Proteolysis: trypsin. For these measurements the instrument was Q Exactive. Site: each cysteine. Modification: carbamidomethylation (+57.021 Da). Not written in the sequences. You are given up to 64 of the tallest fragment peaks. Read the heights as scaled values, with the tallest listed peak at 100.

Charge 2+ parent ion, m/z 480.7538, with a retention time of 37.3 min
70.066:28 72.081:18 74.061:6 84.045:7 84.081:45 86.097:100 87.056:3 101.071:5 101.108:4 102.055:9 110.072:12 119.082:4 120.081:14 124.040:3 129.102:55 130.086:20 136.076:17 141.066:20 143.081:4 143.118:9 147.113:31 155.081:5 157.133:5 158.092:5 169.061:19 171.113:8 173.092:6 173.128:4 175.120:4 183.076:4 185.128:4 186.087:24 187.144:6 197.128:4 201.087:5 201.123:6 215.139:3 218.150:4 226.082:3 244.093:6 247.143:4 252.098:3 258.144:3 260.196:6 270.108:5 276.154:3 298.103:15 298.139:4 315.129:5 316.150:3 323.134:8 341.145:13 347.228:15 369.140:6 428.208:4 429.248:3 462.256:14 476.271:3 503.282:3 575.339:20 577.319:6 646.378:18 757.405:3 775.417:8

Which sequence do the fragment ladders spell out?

For the precursor at m/z 480.7538 in charge state 2+, the neutral mass is 959.493 Da.

y ladder (C-terminus first), start = water + proton (19.018):
y1 147.113: +128.095 = K
y2 260.196: +113.083 = L/I
y3 347.228: +87.032 = S
y4 462.256: +115.028 = D
y5 575.339: +113.083 = L/I
y6 646.378: +71.039 = A
y7 775.417: +129.039 = E
Interval from the last y ion to the full peptide (MH+): 185.08 = possibly A + N, or G + Q (order not shown)

In the b series, reading runs from the N-terminus and begins at a proton (1.007):
b2 186.087: +185.080 = possibly A + N, or G + Q (order not shown)
b3 315.129: +129.042 = E

Result: (185.080 Da)EALDSLK, incomplete where a mass is shown. L is written for L/I.

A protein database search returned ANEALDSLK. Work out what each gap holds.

185.080 Da is AN, whose residues add up to 185.080.
Calculated mass 959.492 Da; observed 959.493 Da.

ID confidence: very strong
Fragment ions: 147.113 -> y1; 260.196 -> y2; 347.228 -> y3; 462.256 -> y4; 575.339 -> y5; 646.378 -> y6; 775.417 -> y7; 186.087 -> b2; 315.129 -> b3; 129.102 -> y1-H2O; 130.086 -> y1-NH3; 757.405 -> y7-H2O; 169.061 -> b2-NH3; 298.103 -> b3-NH3; 369.140 -> b4-NH3; 158.092 -> a2; 157.133 -> internal AL-CO; 173.092 -> internal EA-CO; 173.128 -> internal SL-CO; 183.076 -> internal EA-H2O; 185.128 -> internal AL; 201.087 -> internal EA; 201.123 -> internal SL; 226.082 -> internal NE-H2O; 244.093 -> internal NE; 298.139 -> internal LDS-H2O; 316.150 -> internal LDS; 84.045 -> imm. E-H2O; 84.081 -> imm. K-NH3; 86.097 -> imm. L/I; 87.056 -> imm. N; 101.108 -> imm. K; 102.055 -> imm. E